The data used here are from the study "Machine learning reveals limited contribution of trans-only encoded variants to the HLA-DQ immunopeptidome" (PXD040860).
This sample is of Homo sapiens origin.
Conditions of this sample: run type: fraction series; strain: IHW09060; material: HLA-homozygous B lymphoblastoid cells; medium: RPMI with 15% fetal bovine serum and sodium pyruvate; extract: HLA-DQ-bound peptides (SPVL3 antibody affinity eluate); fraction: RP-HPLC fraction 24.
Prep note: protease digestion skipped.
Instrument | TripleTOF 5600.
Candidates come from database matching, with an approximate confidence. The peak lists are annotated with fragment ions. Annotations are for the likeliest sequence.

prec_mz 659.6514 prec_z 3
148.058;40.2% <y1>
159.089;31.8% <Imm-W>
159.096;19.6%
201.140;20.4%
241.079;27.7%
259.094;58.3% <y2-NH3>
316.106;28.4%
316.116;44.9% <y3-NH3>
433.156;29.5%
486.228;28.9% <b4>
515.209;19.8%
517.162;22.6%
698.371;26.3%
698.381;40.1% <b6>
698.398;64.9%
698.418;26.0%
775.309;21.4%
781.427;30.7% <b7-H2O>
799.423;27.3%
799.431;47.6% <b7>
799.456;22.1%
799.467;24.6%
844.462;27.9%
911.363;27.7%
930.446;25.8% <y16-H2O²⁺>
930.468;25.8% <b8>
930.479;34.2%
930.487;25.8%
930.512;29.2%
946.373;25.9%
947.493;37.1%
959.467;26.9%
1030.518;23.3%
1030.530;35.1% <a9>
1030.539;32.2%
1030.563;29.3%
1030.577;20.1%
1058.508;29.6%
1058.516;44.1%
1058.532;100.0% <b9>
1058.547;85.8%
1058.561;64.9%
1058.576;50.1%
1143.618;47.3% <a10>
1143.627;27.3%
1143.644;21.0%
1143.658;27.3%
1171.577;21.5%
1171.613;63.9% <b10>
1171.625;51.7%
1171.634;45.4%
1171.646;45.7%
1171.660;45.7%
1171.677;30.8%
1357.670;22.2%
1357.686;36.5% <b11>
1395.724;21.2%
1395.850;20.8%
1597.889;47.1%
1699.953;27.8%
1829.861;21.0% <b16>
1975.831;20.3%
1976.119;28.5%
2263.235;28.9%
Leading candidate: VDDRLVTMQIWDTAGQE - firm
Modified residues: none
Chemical formula: C84H133N23O30S
Precursor mass error: +0.7 ppm
Cleavages seen: 8 of 16
Source protein: Ras-related protein Rab-7a (RAB7A, P51149)
Neutral mass: 1975.932 Da
Stretches of unproven order: V1-R4, L5-V6, D12-Q16